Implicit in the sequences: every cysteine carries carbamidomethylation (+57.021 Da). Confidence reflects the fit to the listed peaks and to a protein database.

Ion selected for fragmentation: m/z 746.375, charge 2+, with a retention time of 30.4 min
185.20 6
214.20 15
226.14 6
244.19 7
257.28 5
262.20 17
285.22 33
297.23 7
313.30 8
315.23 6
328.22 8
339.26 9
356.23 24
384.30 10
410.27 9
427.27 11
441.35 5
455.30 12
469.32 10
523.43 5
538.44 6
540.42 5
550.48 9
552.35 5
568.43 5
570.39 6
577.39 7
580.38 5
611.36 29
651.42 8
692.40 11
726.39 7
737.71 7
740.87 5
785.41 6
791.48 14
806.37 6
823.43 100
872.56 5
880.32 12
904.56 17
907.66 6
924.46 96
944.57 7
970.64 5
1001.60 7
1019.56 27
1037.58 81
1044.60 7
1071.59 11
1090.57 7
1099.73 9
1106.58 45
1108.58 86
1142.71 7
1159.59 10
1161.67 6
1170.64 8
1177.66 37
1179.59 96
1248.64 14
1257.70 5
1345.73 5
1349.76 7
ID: VGGVAALTPDYADSR
P(correct): 99%
Modifications: none | Formula: C64H102N18O23 | Calculated monoisotopic mass: 1490.7365 Da | Share of listed intensity explained: 66% | Bonds covered: 10 of 14 | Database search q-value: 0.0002 | Residues the ladder does not order: V1-G3, A12-D13, S14-R15
Peak assignments: b3 214.20, y2-H2O 244.19, y2 262.20, a4 285.22, b4 313.30, a5 356.23, b5 384.30, a6 427.27, b6 455.30, a7 540.42, b7-H2O 550.48, b7 568.43, y5 611.36, b8-H2O 651.42, y6 726.39, y7-NH3 806.37, y7 823.43, y8 924.46, y9-H2O 1019.56, y9 1037.58, b11 1044.60, y10-H2O 1090.57, y10 1108.58, y11-H2O 1161.67, y11 1179.59

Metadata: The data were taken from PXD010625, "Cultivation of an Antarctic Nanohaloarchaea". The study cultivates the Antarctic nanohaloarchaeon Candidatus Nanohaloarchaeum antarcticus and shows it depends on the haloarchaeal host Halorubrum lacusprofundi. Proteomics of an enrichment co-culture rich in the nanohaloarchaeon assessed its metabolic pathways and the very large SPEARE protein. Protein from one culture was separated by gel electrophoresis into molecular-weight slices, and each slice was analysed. Sample conditions: run type: fraction series; organism: Candidatus Nanohaloarchaeum antarcticus with Halorubrum lacusprofundi (enrichment co-culture); material: cells (whole cell protein extract); extract: SDS-PAGE gel slice, in-gel trypsin digest; fraction: gel slice 52-95 kDa. The sample was digested using trypsin. Instrument of acquisition: Orbitrap Fusion Lumos. Fragment masses are of low resolution, good to about 0.5 m/z.